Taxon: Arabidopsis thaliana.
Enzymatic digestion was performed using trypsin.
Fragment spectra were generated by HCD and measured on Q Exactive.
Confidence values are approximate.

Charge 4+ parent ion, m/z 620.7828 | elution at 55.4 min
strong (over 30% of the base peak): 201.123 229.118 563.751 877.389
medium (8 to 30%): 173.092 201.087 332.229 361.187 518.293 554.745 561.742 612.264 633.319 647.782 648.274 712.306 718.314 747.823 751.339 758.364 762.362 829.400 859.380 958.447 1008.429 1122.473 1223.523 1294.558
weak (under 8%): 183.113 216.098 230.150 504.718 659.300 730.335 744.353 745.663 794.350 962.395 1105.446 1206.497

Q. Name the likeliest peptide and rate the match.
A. VEVTKDEGQAEATNMDEDADGKK (99%)

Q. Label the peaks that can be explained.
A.
173.092,internal AT
201.087,internal AE
201.123,a2
216.098,internal TN
229.118,b2
230.150,internal TK
332.229,y3
504.718,y9^2
518.293,y5
561.742,y10^2
563.751,y21^4
612.264,y11^2
633.319,y6
647.782,y12^2
712.306,y13^2
718.314,y20^3
744.353,y7-18
747.823,y14^2
751.339,y21^3
762.362,y7
794.350,y22^3
859.380,y8-18
877.389,y8
962.395,y18^2
1008.429,y9
1105.446,y10-17
1122.473,y10
1206.497,y11-17
1223.523,y11
1294.558,y12